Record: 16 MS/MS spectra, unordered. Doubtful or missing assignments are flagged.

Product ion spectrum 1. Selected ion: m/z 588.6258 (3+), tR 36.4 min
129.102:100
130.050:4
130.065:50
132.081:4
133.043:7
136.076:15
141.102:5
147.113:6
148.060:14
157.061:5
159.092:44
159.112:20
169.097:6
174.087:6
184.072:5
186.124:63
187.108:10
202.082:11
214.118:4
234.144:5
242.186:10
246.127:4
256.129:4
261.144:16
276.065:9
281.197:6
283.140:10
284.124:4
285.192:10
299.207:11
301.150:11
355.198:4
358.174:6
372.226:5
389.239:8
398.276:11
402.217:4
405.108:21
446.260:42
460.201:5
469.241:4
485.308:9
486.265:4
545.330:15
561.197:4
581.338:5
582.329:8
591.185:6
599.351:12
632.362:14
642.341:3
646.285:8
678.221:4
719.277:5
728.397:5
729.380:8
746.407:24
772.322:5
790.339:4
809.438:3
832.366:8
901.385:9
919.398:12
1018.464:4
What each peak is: 148.060: y(1) +E, 261.144: y(2) +I, 389.239: y(3) +K, 446.260: y(4) +G, 545.330: y(5) +V, 632.362: y(6) +S, 746.407: y(7) +N, 242.186: b(2) +LK, 402.217: b(3) +C(cam), 646.285: b(5) +DE, 832.366: b(6) +W, 919.398: b(7) +S, 460.201: b(7)^2, 1018.464: b(8) +V, 130.050: y(1)-H2O, 728.397: y(7)-H2O, 729.380: y(7)-NH3, 901.385: b(7)-H2O, 283.140: internal SVN-H2O, 285.192: internal VGK, 299.207: internal GKI, 301.150: internal SVN, 358.174: internal NSVG, 372.226: internal SVGK, 398.276: internal VGKI, 405.108: internal C(cam)DE, 591.185: internal C(cam)DEW, 133.043: imm(C(cam)), 159.092: imm(W)
Likeliest peptide: LKC(cam)DEWSVNSVGKIE - near certain, 99%
Chemical formula: C76H122N20O26S
Precursor error: -0.2 ppm
Matched intensity: 46%
Bond coverage: 12 of 14
Species: Homo sapiens
Neutral mass: 1762.856 Da

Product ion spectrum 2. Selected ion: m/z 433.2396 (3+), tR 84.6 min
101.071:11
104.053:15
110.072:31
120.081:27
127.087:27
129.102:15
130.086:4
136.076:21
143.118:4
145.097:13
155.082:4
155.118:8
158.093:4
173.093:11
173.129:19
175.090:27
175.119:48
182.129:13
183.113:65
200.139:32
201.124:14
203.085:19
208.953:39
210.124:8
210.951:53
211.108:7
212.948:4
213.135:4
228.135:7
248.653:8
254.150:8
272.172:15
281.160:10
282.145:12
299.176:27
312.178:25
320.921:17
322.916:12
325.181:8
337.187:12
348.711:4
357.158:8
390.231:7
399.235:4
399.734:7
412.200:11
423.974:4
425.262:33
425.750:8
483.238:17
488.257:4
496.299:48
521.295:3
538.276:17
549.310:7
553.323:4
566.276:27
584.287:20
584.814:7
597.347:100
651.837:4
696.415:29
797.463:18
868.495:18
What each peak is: 175.119: y(1) +R, 312.178: y(2) +H, 425.262: y(3) +L, 213.135: y(3)^2, 496.299: y(4) +A, 248.653: y(4)^2, 597.347: y(5) +T, 696.415: y(6) +V, 348.711: y(6)^2, 797.463: y(7) +T, 399.235: y(7)^2, 868.495: y(8) +A, 228.135: b(2) +QV, 158.093: y(1)-NH3, 390.231: y(7)-H2O^2, 425.750: y(8)-H2O^2, 210.124: b(2)-H2O, 211.108: b(2)-NH3, 281.160: b(3)-H2O, 282.145: b(3)-NH3, 412.200: b(4)-H2O, 483.238: b(5)-H2O, 584.287: b(6)-H2O, 101.071: a(1), 200.139: a(2), 145.097: internal AT-CO, 155.082: internal AT-H2O, 173.093: internal AT, 173.129: internal TV-CO, 175.090: internal AM-CO, 183.113: internal TV-H2O, 201.124: internal TV, 203.085: internal AM, 104.053: imm(M), 110.072: imm(H)
Likeliest peptide: QVAMATVTALHR - near certain, 99%
Chemical formula: C55H96N18O16S
Precursor error: -0.2 ppm
Matched intensity: 63%
Bond coverage: 9 of 11
Species: Homo sapiens
Neutral mass: 1296.697 Da

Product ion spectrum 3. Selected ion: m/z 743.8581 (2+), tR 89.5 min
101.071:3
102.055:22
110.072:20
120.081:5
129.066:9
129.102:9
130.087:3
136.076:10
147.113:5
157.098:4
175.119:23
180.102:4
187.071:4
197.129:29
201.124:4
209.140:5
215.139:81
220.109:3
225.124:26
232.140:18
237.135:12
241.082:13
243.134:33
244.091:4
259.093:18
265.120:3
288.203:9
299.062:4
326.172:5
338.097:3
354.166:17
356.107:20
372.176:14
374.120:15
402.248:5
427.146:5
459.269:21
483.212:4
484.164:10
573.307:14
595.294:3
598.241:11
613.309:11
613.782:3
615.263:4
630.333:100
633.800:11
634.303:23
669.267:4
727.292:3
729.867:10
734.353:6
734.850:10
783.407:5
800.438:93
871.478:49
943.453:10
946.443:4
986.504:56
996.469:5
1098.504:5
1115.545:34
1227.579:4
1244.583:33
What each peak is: 175.119: y(1) +R, 232.140: y(2) +G, 402.248: y(4) +GL, 459.269: y(5) +G, 573.307: y(6) +N, 630.333: y(7) +G, 800.438: y(9) +GL, 871.478: y(10) +A, 986.504: y(11) +D, 1115.545: y(12) +E, 1244.583: y(13) +E, 243.134: b(2) +EI, 372.176: b(3) +E, 613.309: y(7)-NH3, 783.407: y(9)-NH3, 1098.504: y(12)-NH3, 1227.579: y(13)-NH3, 225.124: b(2)-H2O, 354.166: b(3)-H2O, 483.212: b(4)-H2O, 598.241: b(5)-H2O, 669.267: b(6)-H2O, 102.055: a(1), 215.139: a(2), 734.850: precursor-H2O^2, 101.071: internal AG-CO, 129.066: internal AG, 187.071: internal DA, 241.082: internal EE-H2O, 244.091: internal DAG, 259.093: internal EE, 356.107: internal EED-H2O, 374.120: internal EED
Likeliest peptide: EIEEDAGLGNGGLGR - near certain, 99%
Chemical formula: C60H99N19O25
Precursor error: -2.9 ppm
Matched intensity: 77%
Bond coverage: 11 of 14
Neutral mass: 1485.702 Da

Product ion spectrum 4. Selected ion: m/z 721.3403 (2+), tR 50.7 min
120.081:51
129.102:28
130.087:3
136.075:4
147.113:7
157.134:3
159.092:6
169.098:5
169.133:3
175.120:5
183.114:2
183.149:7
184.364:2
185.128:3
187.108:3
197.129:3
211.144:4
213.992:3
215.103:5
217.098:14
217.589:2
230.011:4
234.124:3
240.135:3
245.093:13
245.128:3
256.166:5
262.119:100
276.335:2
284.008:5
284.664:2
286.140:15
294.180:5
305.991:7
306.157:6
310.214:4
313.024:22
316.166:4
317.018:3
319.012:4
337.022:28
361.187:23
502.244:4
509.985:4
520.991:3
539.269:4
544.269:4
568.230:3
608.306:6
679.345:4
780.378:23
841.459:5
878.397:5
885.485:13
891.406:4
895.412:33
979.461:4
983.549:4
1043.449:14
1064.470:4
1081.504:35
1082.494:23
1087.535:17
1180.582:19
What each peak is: 294.180: y(2) +KF, 608.306: y(5) +GQE, 679.345: y(6) +A, 780.378: y(7) +T, 895.412: y(8) +D, 1081.504: y(9) +W, 1180.582: y(10) +V, 262.119: b(2) +FN, 361.187: b(3) +V, 891.406: b(8), 878.397: y(8)-NH3, 1064.470: y(9)-NH3, 245.093: b(2)-NH3, 234.124: a(2), 120.081: imm(F), 159.092: imm(W)
Likeliest peptide: FNVWDTAGQEKF - near certain, 99%
Chemical formula: C67H92N16O20
Precursor error: -0.9 ppm
Matched intensity: 51%
Bond coverage: 8 of 11
Species: Homo sapiens
Neutral mass: 1440.666 Da

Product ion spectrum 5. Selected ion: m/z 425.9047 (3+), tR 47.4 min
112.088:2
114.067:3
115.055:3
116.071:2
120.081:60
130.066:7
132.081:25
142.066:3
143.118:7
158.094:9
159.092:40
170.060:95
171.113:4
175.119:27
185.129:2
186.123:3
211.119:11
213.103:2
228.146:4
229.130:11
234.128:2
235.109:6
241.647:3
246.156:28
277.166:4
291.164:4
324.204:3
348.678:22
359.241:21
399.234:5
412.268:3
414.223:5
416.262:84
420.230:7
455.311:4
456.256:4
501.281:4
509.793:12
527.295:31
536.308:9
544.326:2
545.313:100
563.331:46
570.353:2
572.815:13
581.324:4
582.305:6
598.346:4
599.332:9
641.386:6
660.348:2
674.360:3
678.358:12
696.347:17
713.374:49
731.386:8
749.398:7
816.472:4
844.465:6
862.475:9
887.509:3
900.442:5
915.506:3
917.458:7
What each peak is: 175.119: y(1) +R, 246.156: y(2) +A, 359.241: y(3) +L, 416.262: y(4) +G, 563.331: y(5) +F, 678.358: y(6) +D, 749.398: y(7) +A, 862.475: y(8) +L, 158.094: y(1)-NH3, 228.146: y(2)-H2O, 229.130: y(2)-NH3, 399.234: y(4)-NH3, 660.348: y(6)-H2O, 731.386: y(7)-H2O, 844.465: y(8)-H2O, 900.442: b(8)-NH3, 420.230: precursor-NH3^3, 143.118: internal GL-CO, 171.113: internal GL, 185.129: internal LA, 112.088: imm(R-NH3), 120.081: imm(F)
Likeliest peptide: (carb)-Q(deam)IKLADFGLAR - toss-up, 60%; or (carb)-Q(deam)LKIADFGLAR - long shot, 30%
These differ only by I and L, which have the same mass.
Neutral mass: 1274.692 Da

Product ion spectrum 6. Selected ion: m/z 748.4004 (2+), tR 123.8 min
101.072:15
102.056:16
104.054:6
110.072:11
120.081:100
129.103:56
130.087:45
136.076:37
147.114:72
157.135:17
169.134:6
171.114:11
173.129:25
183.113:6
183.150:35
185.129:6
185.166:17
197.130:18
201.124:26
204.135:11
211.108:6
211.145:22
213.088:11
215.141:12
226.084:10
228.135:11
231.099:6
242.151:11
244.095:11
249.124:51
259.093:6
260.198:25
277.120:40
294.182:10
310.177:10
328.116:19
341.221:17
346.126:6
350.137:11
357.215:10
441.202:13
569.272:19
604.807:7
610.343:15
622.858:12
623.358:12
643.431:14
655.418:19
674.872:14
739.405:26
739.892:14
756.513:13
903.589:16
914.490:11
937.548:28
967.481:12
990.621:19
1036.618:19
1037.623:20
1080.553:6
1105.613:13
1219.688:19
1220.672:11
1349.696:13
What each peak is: 147.114: y(1) +K, 260.198: y(2) +I, 643.431: y(5) +QRV, 756.513: y(6) +L, 903.589: y(7) +F, 990.621: y(8) +S, 1219.688: y(10) +ND, 610.343: y(10)^2, 674.872: y(11)^2 +E, 277.120: b(2) +FE, 569.272: b(9)^2, 1349.696: b(11) +VI, 129.103: y(1)-H2O, 130.087: y(1)-NH3, 249.124: a(2), 739.405: precursor-H2O^2, 739.892: precursor-NH3^2, 226.084: internal EN-H2O, 242.151: internal LQ, 244.095: internal EN, 350.137: internal DSF, 101.072: imm(Q), 102.056: imm(E), 120.081: imm(F)
Likeliest peptide: FENDSFLQRVIK - near certain, 99%
Chemical formula: C68H106N18O20
Precursor error: +2.1 ppm
Matched intensity: 54%
Bond coverage: 9 of 11
Species: Homo sapiens
Neutral mass: 1494.786 Da

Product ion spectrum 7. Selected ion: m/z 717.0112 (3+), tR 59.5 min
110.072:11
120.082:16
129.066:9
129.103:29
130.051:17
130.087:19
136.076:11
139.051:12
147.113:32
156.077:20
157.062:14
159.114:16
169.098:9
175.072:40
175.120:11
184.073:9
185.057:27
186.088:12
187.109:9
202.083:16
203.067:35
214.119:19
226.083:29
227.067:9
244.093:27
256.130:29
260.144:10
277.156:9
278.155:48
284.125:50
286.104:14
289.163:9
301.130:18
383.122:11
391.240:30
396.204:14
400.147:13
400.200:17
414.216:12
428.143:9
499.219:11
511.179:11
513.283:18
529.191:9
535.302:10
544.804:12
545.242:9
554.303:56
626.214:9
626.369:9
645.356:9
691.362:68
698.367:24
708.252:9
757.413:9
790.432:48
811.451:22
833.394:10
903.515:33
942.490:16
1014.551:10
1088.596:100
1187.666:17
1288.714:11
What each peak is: 147.113: y(1) +K, 278.155: y(2) +M, 391.240: y(3) +I, 554.303: y(4) +Y, 691.362: y(5) +H, 790.432: y(6) +V, 903.515: y(7) +I, 1088.596: y(9) +GQ, 544.804: y(9)^2, 1187.666: y(10) +V, 1288.714: y(11) +T, 203.067: b(2) +DS, 129.103: y(1)-H2O, 130.087: y(1)-NH3, 260.144: y(2)-H2O, 1014.551: y(8)-NH3, 185.057: b(2)-H2O, 284.125: b(3)-H2O, 175.072: a(2), 159.114: internal SV-CO, 169.098: internal SV-H2O, 184.073: internal NS-H2O, 186.088: internal GQ, 187.109: internal SV, 202.083: internal NS, 214.119: internal VN, 226.083: internal NE-H2O, 244.093: internal NE, 277.156: internal YI, 301.130: internal HY, 400.200: internal VHY, 414.216: internal HYI, 513.283: internal IVHY, 110.072: imm(H), 136.076: imm(Y)
Likeliest peptide: DSVNENSDTVGQIVHYIMK - very likely, 90%
Chemical formula: C91H145N25O33S
Precursor error: -1.8 ppm
Matched intensity: 71%
Bond coverage: 11 of 18
Species: Homo sapiens
Neutral mass: 2148.012 Da

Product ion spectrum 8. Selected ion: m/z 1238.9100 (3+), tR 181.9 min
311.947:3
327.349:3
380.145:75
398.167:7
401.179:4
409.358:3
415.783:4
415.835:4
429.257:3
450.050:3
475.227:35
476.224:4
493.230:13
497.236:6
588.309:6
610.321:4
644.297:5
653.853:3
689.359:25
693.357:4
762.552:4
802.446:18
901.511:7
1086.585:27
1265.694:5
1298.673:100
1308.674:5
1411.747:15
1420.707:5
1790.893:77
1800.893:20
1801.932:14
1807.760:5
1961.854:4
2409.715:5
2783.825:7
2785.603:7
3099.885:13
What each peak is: 475.227: y(4), 588.309: y(5) +I, 689.359: y(6) +T, 802.446: y(7) +I, 901.511: y(8) +V, 1086.585: y(10) +GQ, 1298.673: y(12) +PD, 1411.747: y(13) +L, 1790.893: y(16) +SYE, 401.179: y(3)-NH3, 380.145: internal SYE, 398.167: internal PDGQ, 493.230: internal SYEL, 497.236: internal PDGQV, 610.321: internal PDGQVI
Likeliest peptide: (carb)-LDSEQEMAMAASSSSVEKSYELPDGQVITIGNER - very likely, 90%
Chemical formula: C153H248N42O61S2
Precursor error: +1.2 ppm
Matched intensity: 76%
Bond coverage: 9 of 33
Species: Homo sapiens
Neutral mass: 3713.708 Da

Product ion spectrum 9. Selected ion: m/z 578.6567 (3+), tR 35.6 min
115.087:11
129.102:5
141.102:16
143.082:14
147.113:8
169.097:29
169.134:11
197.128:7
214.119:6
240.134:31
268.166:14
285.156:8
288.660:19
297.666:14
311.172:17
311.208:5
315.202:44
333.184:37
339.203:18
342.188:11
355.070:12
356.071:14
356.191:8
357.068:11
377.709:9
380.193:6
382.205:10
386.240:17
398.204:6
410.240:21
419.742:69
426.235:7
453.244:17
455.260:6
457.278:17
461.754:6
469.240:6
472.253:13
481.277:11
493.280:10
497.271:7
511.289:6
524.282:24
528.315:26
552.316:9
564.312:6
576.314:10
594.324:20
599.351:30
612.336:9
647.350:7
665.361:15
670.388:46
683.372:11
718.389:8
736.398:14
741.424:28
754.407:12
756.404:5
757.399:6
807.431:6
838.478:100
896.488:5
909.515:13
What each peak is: 147.113: y(1) +K, 315.202: y(3) +PA, 386.240: y(4) +A, 457.278: y(5) +A, 528.315: y(6) +A, 599.351: y(7) +A, 670.388: y(8) +A, 741.424: y(9) +A, 838.478: y(10) +P, 419.742: y(10)^2, 909.515: y(11) +A, 455.260: y(11)^2, 143.082: b(2) +AA, 214.119: b(3) +A, 311.172: b(4) +P, 410.240: b(5) +V, 481.277: b(6) +A, 552.316: b(7) +A, 896.488: b(11), 129.102: y(1)-H2O, 511.289: y(6)-NH3, 497.271: y(12)-NH3^2, 807.431: b(10)-H2O, 115.087: a(2), 141.102: internal AP-CO, 169.097: internal AP, 169.134: internal PV-CO, 197.128: internal PV, 240.134: internal AAP, 268.166: internal APV, 285.156: internal AAAA, 339.203: internal AAPV, 453.244: internal PAAAAA
Likeliest peptide: AAAPVAAATTAPAAAAAAPAK - likely, 65%; or AAAPVAAATTAAPAAAAAPAK - long shot, 10%
Two adjacent residues could be the other way round.
Neutral mass: 1732.948 Da

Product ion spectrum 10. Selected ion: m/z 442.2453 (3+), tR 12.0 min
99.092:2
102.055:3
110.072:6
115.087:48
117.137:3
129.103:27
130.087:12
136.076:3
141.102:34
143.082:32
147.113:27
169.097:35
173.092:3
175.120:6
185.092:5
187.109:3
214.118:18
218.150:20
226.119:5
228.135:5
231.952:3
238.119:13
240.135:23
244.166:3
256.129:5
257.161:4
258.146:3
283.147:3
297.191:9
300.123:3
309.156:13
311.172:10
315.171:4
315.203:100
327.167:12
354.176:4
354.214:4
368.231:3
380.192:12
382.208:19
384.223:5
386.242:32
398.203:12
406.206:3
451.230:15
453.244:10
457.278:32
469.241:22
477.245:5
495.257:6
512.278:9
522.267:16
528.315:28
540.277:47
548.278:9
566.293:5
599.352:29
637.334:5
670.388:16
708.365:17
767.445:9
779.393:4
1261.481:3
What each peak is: 147.113: y(1) +K, 218.150: y(2) +A, 315.203: y(3) +P, 386.242: y(4) +A, 457.278: y(5) +A, 528.315: y(6) +A, 599.352: y(7) +A, 670.388: y(8) +A, 767.445: y(9) +P, 384.223: y(9)^2, 143.082: b(2) +AA, 214.118: b(3) +A, 129.103: y(1)-H2O, 130.087: y(1)-NH3, 297.191: y(3)-H2O, 368.231: y(4)-H2O, 398.203: b(5)-H2O, 469.241: b(6)-H2O, 540.277: b(7)-H2O, 637.334: b(8)-H2O, 708.365: b(9)-H2O, 115.087: a(2), 141.102: internal AP-CO, 169.097: internal AP, 173.092: internal AT, 240.135: internal AAP, 311.172: internal AAPA, 382.208: internal PAAAA, 453.244: internal PAAAAA
Likeliest peptide: AAATTAAPAAAAAPAK - near certain, 99%
Chemical formula: C57H97N17O19
Precursor error: -0.4 ppm
Matched intensity: 78%
Bond coverage: 11 of 15
Species: Homo sapiens
Neutral mass: 1323.714 Da

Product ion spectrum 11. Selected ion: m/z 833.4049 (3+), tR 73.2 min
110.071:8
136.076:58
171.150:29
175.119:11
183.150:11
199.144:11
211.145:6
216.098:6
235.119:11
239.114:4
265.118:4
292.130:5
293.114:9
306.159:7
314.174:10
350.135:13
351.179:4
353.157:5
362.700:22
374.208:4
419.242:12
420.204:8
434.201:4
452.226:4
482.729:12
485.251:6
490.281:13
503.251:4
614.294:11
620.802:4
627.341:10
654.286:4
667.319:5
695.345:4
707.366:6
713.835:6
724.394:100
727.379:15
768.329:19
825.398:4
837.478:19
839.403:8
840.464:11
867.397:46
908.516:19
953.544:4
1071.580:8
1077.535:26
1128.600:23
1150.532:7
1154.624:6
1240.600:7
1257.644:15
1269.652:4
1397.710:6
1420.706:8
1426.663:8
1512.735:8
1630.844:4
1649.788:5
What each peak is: 175.119: y(1) +R, 306.159: y(2) +M, 419.242: y(3) +I, 490.281: y(4) +A, 627.341: y(5) +H, 314.174: y(5)^2, 724.394: y(6) +P, 362.700: y(6)^2, 837.478: y(7) +L, 908.516: y(8) +A, 1071.580: y(9) +Y, 1128.600: y(10) +G, 1257.644: y(11) +E, 1420.706: y(12) +Y, 1630.844: y(14) +PI, 654.286: b(7), 768.329: b(8) +N, 867.397: b(9) +V, 434.201: b(9)^2, 482.729: b(10)^2 +P, 1077.535: b(11) +I, 1240.600: b(12) +Y, 620.802: b(12)^2, 1426.663: b(14) +EG, 713.835: b(14)^2, 707.366: y(6)-NH3, 839.403: a(9), 183.150: internal PI-CO, 211.145: internal PI, 235.119: internal PH, 239.114: internal TH, 265.118: internal YE-CO, 292.130: internal GYA, 293.114: internal YE, 350.135: internal YEG, 351.179: internal HNV, 353.157: internal THN, 374.208: internal PIY, 452.226: internal VTHN, 503.251: internal PIYE, 110.071: imm(H), 136.076: imm(Y)
Likeliest peptide: SGDGVTHNVPIYEGYALPHAIMR picked at isotope +1 - very likely, 90%
Chemical formula: C111H169N31O33S
Matched intensity: 80%
Bond coverage: 16 of 22
Neutral mass: 2497.193 Da (M+1 peak)

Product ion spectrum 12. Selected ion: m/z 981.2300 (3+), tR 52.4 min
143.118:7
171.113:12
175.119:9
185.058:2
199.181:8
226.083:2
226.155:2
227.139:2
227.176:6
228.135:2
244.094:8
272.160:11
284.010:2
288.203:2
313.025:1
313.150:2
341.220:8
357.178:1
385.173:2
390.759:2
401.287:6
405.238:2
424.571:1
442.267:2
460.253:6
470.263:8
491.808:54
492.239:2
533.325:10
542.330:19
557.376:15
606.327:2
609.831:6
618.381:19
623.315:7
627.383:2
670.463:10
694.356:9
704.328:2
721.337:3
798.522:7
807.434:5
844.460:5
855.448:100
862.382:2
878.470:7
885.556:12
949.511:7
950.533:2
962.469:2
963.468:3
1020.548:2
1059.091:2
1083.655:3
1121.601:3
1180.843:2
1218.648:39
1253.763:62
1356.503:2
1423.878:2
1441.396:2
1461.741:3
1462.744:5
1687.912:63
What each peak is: 175.119: y(1) +R, 288.203: y(2) +L, 401.287: y(3) +I, 557.376: y(5) +GV, 670.463: y(6) +I, 798.522: y(7) +Q, 885.556: y(8) +S, 491.808: y(9)^2 +P, 1083.655: y(10) +T, 542.330: y(10)^2, 1253.763: y(12) +GL, 627.383: y(12)^2, 533.325: y(10)-H2O^2, 618.381: y(12)-H2O^2, 1020.548: b(18)-NH3^2, 272.160: internal GLT, 313.150: internal PSQ
Likeliest peptide: (ac)-SDDVKEQIYKLAKKGLTPSQIGVILR - very likely, 85%
Chemical formula: C132H225N35O40
Precursor error: +1.1 ppm
Matched intensity: 40%
Bond coverage: 10 of 25
Species: Homo sapiens
Neutral mass: 2940.668 Da

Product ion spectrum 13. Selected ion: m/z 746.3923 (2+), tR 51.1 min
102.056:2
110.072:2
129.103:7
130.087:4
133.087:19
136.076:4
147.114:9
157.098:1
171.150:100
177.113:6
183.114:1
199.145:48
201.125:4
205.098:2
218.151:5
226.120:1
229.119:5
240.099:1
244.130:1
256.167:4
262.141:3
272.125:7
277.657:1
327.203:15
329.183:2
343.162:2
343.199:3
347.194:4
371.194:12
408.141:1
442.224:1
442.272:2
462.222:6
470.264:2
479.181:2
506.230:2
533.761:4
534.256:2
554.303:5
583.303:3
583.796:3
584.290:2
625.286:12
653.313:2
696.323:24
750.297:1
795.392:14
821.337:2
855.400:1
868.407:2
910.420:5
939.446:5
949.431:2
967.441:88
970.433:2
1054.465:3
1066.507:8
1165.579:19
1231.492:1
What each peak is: 147.114: y(1) +K, 218.151: y(2) +A, 347.194: y(3) +E, 462.222: y(4) +D, 625.286: y(5) +Y, 696.323: y(6) +A, 795.392: y(7) +V, 910.420: y(8) +D, 967.441: y(9) +G, 1066.507: y(10) +V, 533.761: y(10)^2, 1165.579: y(11) +V, 129.103: y(1)-H2O, 130.087: y(1)-NH3, 201.125: y(2)-NH3, 329.183: y(3)-H2O, 949.431: y(9)-H2O, 157.098: internal VG, 171.150: internal VV-CO, 199.145: internal VV, 256.167: internal VVG, 272.125: internal VGD, 343.162: internal GDVA, 371.194: internal VVGD, 408.141: internal YDE, 479.181: internal AYDE, 102.056: imm(E), 136.076: imm(Y)
Likeliest peptide: (ac)-RKVVGDVAYDEAK - very likely, 90%
Chemical formula: C65H106N18O22
Precursor error: -1.9 ppm
Matched intensity: 79%
Bond coverage: 11 of 12
Species: Homo sapiens
Neutral mass: 1490.770 Da

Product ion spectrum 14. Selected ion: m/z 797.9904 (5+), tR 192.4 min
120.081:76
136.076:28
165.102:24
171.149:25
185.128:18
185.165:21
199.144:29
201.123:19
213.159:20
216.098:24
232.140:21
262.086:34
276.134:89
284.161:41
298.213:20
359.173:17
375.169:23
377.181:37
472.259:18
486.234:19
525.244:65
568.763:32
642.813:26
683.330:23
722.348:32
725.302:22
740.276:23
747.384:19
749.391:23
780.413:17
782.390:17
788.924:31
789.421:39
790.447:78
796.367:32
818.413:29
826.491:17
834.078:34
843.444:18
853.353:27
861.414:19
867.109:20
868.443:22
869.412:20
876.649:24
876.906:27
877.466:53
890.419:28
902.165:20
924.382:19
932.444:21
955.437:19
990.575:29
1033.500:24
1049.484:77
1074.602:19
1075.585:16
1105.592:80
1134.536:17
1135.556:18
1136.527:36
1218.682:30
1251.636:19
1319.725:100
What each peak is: 740.276: y(6), 853.353: y(7) +I, 1049.484: y(9) +PV, 525.244: y(9)^2, 1136.527: y(10) +S, 568.763: y(10)^2, 955.437: y(18)^2, 834.078: y(23)^3, 867.109: y(24)^3 +V, 725.302: b(7), 869.412: y(16)-H2O^2, 216.098: internal SAG, 284.161: internal SPV, 359.173: internal QFT-H2O, 377.181: internal QFT, 120.081: imm(F), 136.076: imm(Y)
Likeliest peptide: SDPPQEAAQFTSQVIILNHPGQISAGYSPVIDC(cam)HTAH - toss-up, 60%
Neutral mass: 3984.916 Da

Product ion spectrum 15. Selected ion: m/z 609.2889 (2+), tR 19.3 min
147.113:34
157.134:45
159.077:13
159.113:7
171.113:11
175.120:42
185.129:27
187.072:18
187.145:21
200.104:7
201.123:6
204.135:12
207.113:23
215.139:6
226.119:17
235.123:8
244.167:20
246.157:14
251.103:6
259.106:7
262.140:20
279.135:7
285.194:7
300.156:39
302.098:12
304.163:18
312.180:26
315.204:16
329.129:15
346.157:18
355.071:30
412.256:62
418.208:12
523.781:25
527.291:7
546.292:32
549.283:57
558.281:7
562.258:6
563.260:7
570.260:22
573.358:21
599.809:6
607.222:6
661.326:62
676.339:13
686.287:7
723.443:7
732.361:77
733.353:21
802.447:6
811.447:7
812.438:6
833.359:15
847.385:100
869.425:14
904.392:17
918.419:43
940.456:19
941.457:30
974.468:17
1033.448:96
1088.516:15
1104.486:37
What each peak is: 175.120: y(1) +R, 304.163: y(2) +E, 546.292: y(4) +LE, 661.326: y(5) +D, 732.361: y(6) +A, 847.385: y(7) +D, 918.419: y(8) +A, 1033.448: y(9) +D, 1104.486: y(10) +A, 185.129: b(2) +LA, 300.156: b(3) +D, 157.134: a(2), 159.077: internal AD-CO, 187.072: internal AD, 302.098: internal DAD
Likeliest peptide: LADADADLEER - very likely, 90%
Chemical formula: C49H80N14O22
Precursor error: +5.0 ppm
Matched intensity: 46%
Bond coverage: 9 of 10
Species: Homo sapiens
Neutral mass: 1216.563 Da

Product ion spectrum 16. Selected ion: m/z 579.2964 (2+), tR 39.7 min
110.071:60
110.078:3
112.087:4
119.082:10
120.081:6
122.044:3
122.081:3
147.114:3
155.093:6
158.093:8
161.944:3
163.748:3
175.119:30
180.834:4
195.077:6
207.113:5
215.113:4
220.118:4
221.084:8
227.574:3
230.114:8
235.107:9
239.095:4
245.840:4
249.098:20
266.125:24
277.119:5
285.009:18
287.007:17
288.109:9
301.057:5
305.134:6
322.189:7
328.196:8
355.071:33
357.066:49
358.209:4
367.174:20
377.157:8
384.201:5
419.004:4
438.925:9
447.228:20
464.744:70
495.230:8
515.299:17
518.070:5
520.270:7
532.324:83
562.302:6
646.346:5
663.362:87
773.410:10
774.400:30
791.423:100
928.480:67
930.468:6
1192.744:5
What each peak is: 175.119: y(1) +R, 322.189: y(2) +F, 532.324: y(4) +PL, 663.362: y(5) +M, 791.423: y(6) +Q, 928.480: y(7) +H, 464.744: y(7)^2, 230.114: b(2) +TQ, 367.174: b(3) +H, 495.230: b(4) +Q, 158.093: y(1)-NH3, 515.299: y(4)-NH3, 774.400: y(6)-NH3, 266.125: internal QH, 358.209: internal PLF, 110.071: imm(H), 112.087: imm(R-NH3), 120.081: imm(F)
Likeliest peptide: TQHQMPLFR - near certain, 99%
Chemical formula: C51H80N16O13S
Precursor error: -2.5 ppm
Matched intensity: 65%
Bond coverage: 6 of 8
Species: Homo sapiens
Neutral mass: 1156.578 Da

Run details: Sample organism: Homo sapiens. Fragmented using HCD.